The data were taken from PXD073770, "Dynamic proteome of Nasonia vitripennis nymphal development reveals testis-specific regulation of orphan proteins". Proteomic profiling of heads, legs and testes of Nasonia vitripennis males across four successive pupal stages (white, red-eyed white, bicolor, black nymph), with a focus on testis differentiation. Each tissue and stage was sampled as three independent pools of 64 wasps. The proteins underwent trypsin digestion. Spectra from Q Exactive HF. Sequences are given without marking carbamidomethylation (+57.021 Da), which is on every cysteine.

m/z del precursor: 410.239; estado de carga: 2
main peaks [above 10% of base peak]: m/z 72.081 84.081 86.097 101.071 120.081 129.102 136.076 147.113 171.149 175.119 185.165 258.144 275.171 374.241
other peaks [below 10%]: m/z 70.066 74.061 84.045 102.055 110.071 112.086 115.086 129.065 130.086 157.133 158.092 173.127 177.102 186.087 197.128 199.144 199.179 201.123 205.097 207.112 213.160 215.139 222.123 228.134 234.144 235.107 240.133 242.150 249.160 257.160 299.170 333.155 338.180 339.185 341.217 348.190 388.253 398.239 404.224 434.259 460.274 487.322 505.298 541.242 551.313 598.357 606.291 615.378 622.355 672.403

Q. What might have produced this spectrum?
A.
  FGQIVQK - 0.90
  FGQLVQK - 0.10

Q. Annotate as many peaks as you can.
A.
y1+ +K 147.11
y2+ +Q 275.17
y3+ +V 374.24
y4+ +I 487.32
y5+ +Q 615.38
y6+ +G 672.40
b2+ +FG 205.10
b3+ +Q 333.16
y1-H2O+ 129.10
y1-NH3+ 130.09
y2-H2O+ 257.16
y2-NH3+ 258.14
y5-NH3+ 598.36
a2+ 177.10
int GQ-CO 158.09
int IV-CO 185.17
int GQ 186.09
int IV 213.16
int VQ 228.13
int QI 242.15
int GQI 299.17
int QIV 341.22
int GQIV 398.24
imm. V 72.08
imm. Q-NH3 84.05
imm. K-NH3 84.08
imm. L/I 86.10
imm. Q 101.07
imm. F 120.08

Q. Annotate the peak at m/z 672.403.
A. m/z 672.403 is assigned as y6+, that is, the last 6 residues (GQIVQK), charge 1+.